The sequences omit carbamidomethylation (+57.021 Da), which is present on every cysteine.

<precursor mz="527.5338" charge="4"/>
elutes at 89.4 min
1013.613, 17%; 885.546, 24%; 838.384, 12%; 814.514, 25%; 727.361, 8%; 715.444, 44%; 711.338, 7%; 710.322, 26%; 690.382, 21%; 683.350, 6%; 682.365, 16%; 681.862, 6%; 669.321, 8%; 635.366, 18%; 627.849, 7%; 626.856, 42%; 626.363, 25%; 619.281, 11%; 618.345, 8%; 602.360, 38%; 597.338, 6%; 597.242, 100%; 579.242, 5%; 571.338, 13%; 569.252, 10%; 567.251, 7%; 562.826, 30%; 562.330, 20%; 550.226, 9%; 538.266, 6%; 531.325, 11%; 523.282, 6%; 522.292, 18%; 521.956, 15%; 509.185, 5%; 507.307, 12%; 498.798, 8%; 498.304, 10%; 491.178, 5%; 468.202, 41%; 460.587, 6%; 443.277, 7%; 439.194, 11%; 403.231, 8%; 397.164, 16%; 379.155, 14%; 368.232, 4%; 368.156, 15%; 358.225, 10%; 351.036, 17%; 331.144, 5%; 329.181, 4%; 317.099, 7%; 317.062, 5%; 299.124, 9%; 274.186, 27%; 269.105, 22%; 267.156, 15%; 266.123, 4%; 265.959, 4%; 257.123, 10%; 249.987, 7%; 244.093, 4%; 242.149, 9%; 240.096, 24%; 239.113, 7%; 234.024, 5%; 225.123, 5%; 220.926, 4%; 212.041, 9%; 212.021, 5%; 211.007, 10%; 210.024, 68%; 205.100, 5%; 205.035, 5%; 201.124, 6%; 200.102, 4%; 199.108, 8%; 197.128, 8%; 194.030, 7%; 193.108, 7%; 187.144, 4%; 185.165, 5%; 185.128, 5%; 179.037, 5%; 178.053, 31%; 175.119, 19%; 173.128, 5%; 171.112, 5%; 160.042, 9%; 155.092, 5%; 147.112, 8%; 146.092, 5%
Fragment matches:
| m/z | ion |
|---|---|
| 171.11 | AV internal |
| 175.12 | y(1) |
| 185.13 | LA internal |
| 200.10 | QA internal |
| 242.15 | LQ internal |
| 257.12 | QQ internal |
| 269.11 | b(2) |
| 274.19 | y(2) |
| 299.12 | b(5)++ |
| 329.18 | AKE internal |
| 331.14 | MQA internal |
| 358.23 | y(6)++ |
| 379.16 | b(3)-H2O |
| 397.16 | b(3) |
| 403.23 | y(3) |
| 443.28 | y(8)++ |
| 468.20 | b(4) |
| 498.30 | y(9)-H2O++ |
| 498.80 | y(9)-NH3++ |
| 507.31 | y(9)++ |
| 523.28 | precursor-NH3++++ |
| 531.33 | y(4) |
| 562.33 | y(10)-H2O++ |
| 562.83 | y(10)-NH3++ |
| 569.25 | a(5) |
| 571.34 | y(10)++ |
| 579.24 | b(5)-H2O |
| 597.24 | b(5) |
| 602.36 | y(5) |
| 626.36 | y(11)-H2O++ |
| 626.86 | y(11)-NH3++ |
| 635.37 | y(11)++ |
| 690.38 | y(12)-H2O++ |
| 710.32 | b(6) |
| 715.44 | y(6) |
| 814.51 | y(7) |
| 838.38 | b(7) |
| 885.55 | y(8) |
| 1013.61 | y(9) |
Possible sequences: {"HMQAELQQQQAVLAKEVR": "very high"}
Modified residues: none
Elemental formula: C89H151N29O28S
Calculated monoisotopic mass: 2106.1004 Da
Explained intensity: 59%
Bonds covered: 16 of 17
Source protein: Sperm-associated antigen 5 (SPAG5, Q96R06)
Residues whose order the peaks leave open: H1-M2

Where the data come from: Species in the dataset: Homo sapiens and Mus musculus. The peptides result from digestion with trypsin. The instrument was Q Exactive.